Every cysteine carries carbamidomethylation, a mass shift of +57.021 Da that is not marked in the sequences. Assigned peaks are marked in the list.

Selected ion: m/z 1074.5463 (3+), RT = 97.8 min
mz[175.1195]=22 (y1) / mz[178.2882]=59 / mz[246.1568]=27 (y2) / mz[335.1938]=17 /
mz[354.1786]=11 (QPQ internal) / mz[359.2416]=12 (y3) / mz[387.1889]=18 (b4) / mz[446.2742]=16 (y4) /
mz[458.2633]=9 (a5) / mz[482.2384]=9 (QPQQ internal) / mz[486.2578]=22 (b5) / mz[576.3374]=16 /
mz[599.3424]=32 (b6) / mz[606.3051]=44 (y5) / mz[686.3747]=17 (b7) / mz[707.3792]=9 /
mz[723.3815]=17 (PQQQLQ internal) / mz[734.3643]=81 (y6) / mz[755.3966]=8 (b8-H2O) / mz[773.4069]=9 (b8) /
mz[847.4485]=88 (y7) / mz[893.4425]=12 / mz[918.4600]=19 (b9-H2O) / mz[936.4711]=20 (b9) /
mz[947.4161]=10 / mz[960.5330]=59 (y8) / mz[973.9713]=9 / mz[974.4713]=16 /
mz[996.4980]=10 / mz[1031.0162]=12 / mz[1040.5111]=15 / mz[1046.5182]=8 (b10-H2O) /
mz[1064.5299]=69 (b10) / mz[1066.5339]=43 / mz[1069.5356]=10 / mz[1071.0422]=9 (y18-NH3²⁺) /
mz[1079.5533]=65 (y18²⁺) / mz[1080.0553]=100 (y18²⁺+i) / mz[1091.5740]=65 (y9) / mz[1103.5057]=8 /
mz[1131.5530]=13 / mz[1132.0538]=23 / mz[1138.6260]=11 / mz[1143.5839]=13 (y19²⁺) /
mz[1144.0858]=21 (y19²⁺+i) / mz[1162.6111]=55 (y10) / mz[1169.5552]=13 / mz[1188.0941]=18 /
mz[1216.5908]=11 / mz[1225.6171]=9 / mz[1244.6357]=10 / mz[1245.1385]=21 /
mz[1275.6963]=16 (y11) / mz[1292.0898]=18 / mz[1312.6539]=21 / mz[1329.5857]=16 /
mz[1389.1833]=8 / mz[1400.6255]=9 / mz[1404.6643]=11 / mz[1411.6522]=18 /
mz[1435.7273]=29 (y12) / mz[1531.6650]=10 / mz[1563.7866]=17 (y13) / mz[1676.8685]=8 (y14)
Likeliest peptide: SGIEVLSSYQPQQQLQCLAMLIQCSLAR
Conf.: 99%
Molecular formula: C137H229N39O44S3
Calculated monoisotopic mass: 3220.6043 Da
Precursor mass error: +4.0 ppm
Bonds covered: 21 of 27
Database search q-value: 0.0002
Species: Escherichia coli
Order taken from the database: S1-E4, P11-Q14

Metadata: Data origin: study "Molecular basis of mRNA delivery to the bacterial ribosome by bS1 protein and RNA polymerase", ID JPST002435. Sample: Escherichia coli. Sample conditions: fraction: peptide SEC fraction 6. Protein digestion was performed with trypsin. The instrument in this experiment was Orbitrap Fusion Lumos; ions were fragmented by HCD.